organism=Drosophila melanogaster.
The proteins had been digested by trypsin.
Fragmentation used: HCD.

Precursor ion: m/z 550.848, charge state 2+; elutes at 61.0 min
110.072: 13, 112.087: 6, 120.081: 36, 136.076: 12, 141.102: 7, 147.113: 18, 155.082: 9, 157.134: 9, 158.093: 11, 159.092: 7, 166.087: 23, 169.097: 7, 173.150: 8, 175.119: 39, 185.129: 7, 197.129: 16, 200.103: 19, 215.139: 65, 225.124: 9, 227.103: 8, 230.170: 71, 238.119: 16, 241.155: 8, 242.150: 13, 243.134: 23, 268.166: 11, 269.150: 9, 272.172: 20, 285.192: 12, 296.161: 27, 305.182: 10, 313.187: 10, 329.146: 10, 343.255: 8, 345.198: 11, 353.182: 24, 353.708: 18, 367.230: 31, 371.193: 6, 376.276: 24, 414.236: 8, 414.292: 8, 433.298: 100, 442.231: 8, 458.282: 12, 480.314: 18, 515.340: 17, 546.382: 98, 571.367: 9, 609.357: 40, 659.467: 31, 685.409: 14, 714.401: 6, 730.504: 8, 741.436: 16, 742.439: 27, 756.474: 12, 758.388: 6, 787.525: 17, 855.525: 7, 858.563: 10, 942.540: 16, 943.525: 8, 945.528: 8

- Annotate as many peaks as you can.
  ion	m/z
internal AGA	200.103
a_2	215.139
b_2-H2O	225.124
tag ion	230.170
internal LAG	242.150
b_2	243.134
b_3-H2O	296.161
internal LAGA	313.187
b_4-H2O	353.182
b_4	371.193
y_1	376.276
a_5	414.236
y_2	433.298
b_5	442.231
y_3	546.382
y_4	659.467
y_5	730.504
y_6	787.525
y_7	858.563

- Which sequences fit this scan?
  ELAGAIIGK[TMT6plex]
Confidence: 99%

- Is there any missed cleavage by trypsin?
  None were missed.

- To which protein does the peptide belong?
  Bancal protein (HnRNP-K, Q7KHL0), residues 430 to 438; it is shared, with other genes numbering 1.

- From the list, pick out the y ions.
  y1, y2, y3, y4, y5, y6 and y7.

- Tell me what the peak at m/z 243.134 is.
  The signal at m/z 243.134 is annotated b_2: the first 2 residues (EL), charge 1+.